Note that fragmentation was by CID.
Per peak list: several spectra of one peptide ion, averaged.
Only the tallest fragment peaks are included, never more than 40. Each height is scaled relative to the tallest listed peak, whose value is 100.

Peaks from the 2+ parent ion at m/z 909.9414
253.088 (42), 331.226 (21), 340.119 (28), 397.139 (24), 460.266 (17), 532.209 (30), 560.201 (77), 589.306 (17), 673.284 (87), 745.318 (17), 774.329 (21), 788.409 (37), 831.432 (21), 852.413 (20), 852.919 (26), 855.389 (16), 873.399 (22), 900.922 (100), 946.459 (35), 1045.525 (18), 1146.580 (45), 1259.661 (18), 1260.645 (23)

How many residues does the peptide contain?
It contains 16 residues.

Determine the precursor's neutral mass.
The value is 1817.868 Da, the product of (m/z − 1.00728) and 2.

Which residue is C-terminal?
K, lysine.

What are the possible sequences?
DHSGYITVDELEEALK - 99%

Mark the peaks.
253.088 -> b(2)+ | 331.226 -> y(3)+ | 340.119 -> b(3)+ | 397.139 -> b(4)+ | 460.266 -> y(4)+ | 532.209 -> a(5)+ | 560.201 -> b(5)+ | 589.306 -> y(5)+ | 673.284 -> b(6)+ | 774.329 -> b(7)+ | 831.432 -> y(7)+ | 852.413 -> y(15)++ | 852.919 -> y(15)++ isotope | 855.389 -> b(8)-H2O+ | 873.399 -> b(8)+ | 900.922 -> precursor-H2O++ | 946.459 -> y(8)+ | 1045.525 -> y(9)+ | 1146.580 -> y(10)+ | 1259.661 -> y(11)+ | 1260.645 -> y(11)+ isotope

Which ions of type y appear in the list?
y3, y4, y5, y7, y8, y9, y10, y11 and y15.

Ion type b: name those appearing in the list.
b2, b3, b4, b5, b6, b7 and b8.

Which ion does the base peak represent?
The ion precursor-H2O++ accounts for m/z 900.922: the whole peptide after loss of water.